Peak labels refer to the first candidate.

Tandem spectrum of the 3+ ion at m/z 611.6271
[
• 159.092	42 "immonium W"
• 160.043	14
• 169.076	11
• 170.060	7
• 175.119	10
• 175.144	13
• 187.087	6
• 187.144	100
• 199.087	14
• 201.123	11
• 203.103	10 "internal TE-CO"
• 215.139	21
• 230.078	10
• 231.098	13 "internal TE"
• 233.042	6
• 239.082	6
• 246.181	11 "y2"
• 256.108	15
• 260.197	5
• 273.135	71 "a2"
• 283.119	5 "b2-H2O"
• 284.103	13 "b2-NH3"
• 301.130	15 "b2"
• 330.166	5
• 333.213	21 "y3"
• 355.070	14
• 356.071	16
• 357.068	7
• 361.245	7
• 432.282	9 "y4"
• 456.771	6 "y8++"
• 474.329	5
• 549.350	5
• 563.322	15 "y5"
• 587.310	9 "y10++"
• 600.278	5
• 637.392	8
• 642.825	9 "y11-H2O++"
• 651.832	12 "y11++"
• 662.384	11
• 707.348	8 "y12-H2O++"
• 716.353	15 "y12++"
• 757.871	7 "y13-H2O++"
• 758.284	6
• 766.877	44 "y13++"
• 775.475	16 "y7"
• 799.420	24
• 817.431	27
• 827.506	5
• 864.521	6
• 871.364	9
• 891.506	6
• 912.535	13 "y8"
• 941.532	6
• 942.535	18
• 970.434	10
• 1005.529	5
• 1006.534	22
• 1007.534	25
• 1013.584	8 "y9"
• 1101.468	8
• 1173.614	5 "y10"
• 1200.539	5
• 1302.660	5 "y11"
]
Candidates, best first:
  NWTEEC[+57.0215]THLVMVSVK, almost certain, 99%
Molecular formula: C79H125N21O25S2 | Matched intensity: 43% | Bond coverage: 11 of 14 | Protein's organism: Homo sapiens | Precursor neutral mass: 1831.859 Da | Specificity: one end was not made by the enzyme | Order not fixed by the main ion series: N1-W2, L9-V10, V14-K15

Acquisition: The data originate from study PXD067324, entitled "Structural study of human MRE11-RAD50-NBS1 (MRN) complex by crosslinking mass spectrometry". The sample derives from Homo sapiens. The sample: material: purified recombinant MRN complex with ATM and DNA; strain: Expi293F (expression host); treatment: BS3 crosslinking with 80 bp dsDNA, ATP and ATM; extract: in-gel trypsin digest. Proteolysis: trypsin. These spectra were measured on Orbitrap Exploris 480. Where isotope peaks gave a fragment's charge, it was converted to its singly charged m/z.